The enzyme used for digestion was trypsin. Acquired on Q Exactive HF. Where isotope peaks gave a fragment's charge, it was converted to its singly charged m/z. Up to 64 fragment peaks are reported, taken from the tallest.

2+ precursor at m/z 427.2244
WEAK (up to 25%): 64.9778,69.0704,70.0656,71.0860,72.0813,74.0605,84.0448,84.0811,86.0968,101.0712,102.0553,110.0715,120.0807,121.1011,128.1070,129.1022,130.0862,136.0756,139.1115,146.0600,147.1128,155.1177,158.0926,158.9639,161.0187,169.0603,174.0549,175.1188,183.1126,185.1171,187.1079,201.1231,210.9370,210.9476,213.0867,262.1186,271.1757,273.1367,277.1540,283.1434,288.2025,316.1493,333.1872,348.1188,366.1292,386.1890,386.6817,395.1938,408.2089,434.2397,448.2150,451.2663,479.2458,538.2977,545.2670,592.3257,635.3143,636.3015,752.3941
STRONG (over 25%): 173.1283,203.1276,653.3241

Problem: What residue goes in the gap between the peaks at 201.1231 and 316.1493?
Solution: Here the gap is 115.0262, a match for aspartate (D) with its residue mass of 115.0269.

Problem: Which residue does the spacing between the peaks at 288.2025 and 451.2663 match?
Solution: They sit 163.0638 apart, and that matches tyrosine (Y) (residue mass 163.0633).

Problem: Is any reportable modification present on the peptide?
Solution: No.

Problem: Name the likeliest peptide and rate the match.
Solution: TVDSYLR (prob. 0.99)

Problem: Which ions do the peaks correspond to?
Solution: 175.1188 -> y1, 288.2025 -> y2, 451.2663 -> y3, 538.2977 -> y4, 653.3241 -> y5, 752.3941 -> y6, 201.1231 -> b2, 316.1493 -> b3, 158.0926 -> y1-17, 271.1757 -> y2-17, 434.2397 -> y3-17, 635.3143 -> y5-18, 636.3015 -> y5-17, 183.1126 -> b2-18, 74.0605 -> a1, 173.1283 -> a2, 277.1540 -> int(YL), 348.1188 -> int(DSY-18), 366.1292 -> int(DSY), 72.0813 -> imm V, 86.0968 -> imm L/I, 136.0756 -> imm Y